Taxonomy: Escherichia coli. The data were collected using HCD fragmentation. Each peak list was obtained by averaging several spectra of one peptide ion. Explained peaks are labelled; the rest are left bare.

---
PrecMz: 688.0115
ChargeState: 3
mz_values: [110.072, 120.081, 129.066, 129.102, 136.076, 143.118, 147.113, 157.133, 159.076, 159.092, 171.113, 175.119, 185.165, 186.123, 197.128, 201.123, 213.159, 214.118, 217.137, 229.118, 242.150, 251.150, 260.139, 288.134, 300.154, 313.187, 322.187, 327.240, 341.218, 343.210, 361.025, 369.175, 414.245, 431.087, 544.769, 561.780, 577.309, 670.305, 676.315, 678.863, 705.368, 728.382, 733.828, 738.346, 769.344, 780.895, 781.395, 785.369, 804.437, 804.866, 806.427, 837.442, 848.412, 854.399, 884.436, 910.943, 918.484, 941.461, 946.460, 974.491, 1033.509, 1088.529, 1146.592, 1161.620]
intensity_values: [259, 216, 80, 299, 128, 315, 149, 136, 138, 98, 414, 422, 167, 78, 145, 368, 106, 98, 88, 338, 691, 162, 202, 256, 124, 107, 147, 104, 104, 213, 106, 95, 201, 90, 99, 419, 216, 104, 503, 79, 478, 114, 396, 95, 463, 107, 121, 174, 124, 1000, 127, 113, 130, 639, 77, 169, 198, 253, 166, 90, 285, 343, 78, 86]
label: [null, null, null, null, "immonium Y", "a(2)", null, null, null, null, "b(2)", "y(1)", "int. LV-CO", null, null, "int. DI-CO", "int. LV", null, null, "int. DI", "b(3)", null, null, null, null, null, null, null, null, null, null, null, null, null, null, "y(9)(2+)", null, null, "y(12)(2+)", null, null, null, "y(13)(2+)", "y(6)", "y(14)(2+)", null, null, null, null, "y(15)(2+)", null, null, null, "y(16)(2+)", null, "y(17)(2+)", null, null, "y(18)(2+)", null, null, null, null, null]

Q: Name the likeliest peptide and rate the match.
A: GIALVAAN[Deamidated]GGDIRDYEGVDR
Estimated confidence: secure, 99%